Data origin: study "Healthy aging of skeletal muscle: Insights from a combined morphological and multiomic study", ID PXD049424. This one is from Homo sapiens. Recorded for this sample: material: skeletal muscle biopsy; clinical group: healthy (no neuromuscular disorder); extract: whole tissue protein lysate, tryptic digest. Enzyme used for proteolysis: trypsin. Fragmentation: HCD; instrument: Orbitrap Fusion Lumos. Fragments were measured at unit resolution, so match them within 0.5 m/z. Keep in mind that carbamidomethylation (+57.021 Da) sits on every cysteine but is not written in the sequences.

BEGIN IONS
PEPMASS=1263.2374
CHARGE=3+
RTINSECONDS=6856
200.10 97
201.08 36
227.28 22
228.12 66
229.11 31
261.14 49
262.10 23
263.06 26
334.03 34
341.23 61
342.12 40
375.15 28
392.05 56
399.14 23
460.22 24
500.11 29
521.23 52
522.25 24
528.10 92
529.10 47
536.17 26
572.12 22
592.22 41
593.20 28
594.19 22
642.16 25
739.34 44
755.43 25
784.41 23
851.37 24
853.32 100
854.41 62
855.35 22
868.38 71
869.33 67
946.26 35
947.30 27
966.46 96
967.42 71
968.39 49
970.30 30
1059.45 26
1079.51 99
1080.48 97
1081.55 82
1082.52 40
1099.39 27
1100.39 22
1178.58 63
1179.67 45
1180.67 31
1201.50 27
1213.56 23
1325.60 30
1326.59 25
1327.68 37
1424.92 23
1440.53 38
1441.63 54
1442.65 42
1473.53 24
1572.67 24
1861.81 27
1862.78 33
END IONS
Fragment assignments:
y2 261.14
y3 392.05
y4 521.23
y5 592.22
y7 853.32
y8 966.46
y9 1079.51
y10 1178.58
y11 1325.60
y12 1440.53
b2 228.12
b3 341.23
b8 868.38
y3-17 375.15
b5-17 536.17
b8-17 851.37
b21-18^2 1099.39
a2 200.10
y6 or b7 739.34
y4 isotope 522.25
y7 isotope 854.41
y8 isotope 967.42
y10 isotope 1179.67
y11 isotope 1326.59
Best hit: NILPDEGEPTDEETTGDISDSMDFVLLNFAEMNK selected as M+1 45%; alternatively NILPDEGEPTDEETTGDISDSMDFVLLN(deam)FAEMNK 35%; alternatively something else 20%